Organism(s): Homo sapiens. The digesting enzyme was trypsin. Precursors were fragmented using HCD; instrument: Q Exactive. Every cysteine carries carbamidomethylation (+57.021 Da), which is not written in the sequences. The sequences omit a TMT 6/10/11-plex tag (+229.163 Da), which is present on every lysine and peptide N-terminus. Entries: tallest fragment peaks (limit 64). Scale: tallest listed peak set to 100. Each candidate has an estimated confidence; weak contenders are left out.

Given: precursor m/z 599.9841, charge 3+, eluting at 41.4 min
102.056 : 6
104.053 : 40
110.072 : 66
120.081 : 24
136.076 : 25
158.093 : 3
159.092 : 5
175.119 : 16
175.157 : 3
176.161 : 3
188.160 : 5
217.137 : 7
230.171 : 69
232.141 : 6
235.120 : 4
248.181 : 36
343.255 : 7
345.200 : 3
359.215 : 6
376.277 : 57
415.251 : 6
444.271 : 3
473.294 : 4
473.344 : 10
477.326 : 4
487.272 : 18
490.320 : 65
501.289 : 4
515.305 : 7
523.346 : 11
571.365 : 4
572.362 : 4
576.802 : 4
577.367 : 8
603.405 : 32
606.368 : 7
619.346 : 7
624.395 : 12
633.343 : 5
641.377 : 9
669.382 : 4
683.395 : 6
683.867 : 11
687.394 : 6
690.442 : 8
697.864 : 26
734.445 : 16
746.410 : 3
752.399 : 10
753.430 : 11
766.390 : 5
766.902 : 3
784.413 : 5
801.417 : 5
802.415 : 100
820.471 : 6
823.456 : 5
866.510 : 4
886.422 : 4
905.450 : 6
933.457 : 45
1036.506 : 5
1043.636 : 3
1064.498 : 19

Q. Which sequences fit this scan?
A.
* EQLSDMMMINK | 0.99

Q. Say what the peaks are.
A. 376.277 (y1), 490.320 (y2), 603.405 (y3), 734.445 (y4), 359.215 (b1), 487.272 (b2), 687.394 (b4), 802.415 (b5), 933.457 (b6), 1064.498 (b7), 473.294 (y2-NH3), 669.382 (b4-H2O), 784.413 (b5-H2O), 572.362 (a3), 1036.506 (a7), 102.056 (imm(E)), 104.053 (imm(M)), 230.171 (whole tag)

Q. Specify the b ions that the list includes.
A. b1, b2, b4, b5, b6 and b7.

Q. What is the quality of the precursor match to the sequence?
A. Calculated m/z 599.9820 implies an error of +3.6 ppm.

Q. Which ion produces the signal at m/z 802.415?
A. m/z 802.415 corresponds to b5, i.e. the first 5 residues (EQLSD), charge 1+.